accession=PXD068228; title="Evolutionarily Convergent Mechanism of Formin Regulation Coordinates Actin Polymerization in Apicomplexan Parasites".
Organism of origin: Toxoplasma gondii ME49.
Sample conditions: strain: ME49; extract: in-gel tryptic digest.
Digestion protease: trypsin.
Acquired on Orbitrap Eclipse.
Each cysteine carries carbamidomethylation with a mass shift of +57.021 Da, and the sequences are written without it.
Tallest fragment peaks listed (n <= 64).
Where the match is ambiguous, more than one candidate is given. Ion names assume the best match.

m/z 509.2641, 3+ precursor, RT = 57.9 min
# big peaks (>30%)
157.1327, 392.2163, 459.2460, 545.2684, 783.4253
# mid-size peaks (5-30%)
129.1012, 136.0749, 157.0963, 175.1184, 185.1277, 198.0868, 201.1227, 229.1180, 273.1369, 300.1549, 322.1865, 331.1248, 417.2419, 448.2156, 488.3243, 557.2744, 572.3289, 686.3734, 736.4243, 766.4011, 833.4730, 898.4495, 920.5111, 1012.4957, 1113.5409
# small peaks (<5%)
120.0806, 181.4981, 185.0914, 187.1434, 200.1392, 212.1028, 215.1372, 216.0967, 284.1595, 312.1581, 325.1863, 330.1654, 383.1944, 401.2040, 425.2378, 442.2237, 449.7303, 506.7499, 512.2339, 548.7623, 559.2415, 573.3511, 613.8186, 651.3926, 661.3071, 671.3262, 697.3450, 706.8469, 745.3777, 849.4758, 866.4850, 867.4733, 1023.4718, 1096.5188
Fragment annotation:
mz,ion
175.1184,y1 +R
322.1865,y2 +F
459.2460,y3 +H
572.3289,y4 +I
686.3734,y5 +N
783.4253,y6 +P
392.2163,y6^2
898.4495,y7 +D
449.7303,y7^2
1012.4957,y8 +N
506.7499,y8^2
1113.5409,y9 +T
557.2744,y9^2
613.8186,y10^2 +L
671.3262,y11^2 +D
706.8469,y12^2 +A
185.1277,b2 +LA
300.1549,b3 +D
442.2237,y3-NH3
766.4011,y6-NH3
1096.5188,y9-NH3
548.7623,y9-NH3^2
157.1327,a2
187.1434,int(LT-CO)
198.0868,int(TN-H2O)
201.1227,int(DL-CO)
212.1028,int(PN)
215.1372,int(LT)
216.0967,int(TN)
229.1180,int(DL)
325.1863,int(PNI)
330.1654,int(DLT)
331.1248,int(TND)
401.2040,int(ADLT)
120.0806,F immonium
Shortlist:
#1 LADLTNDPNIHFR: 99%
Modified residues: none
Formula: C67H104N20O21
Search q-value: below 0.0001
Protein match: Rhoptry neck protein RON8 (RON8, S8F1T4)
Position in protein: 163-175
Protein's organism: Toxoplasma gondii
Measured neutral mass: 1524.770 Da
Likely co-fragmented peptide: KFVLYQSLPGSER (3+), giving y4 448.2156, b4 488.3243, y5 545.2684, y7 745.3777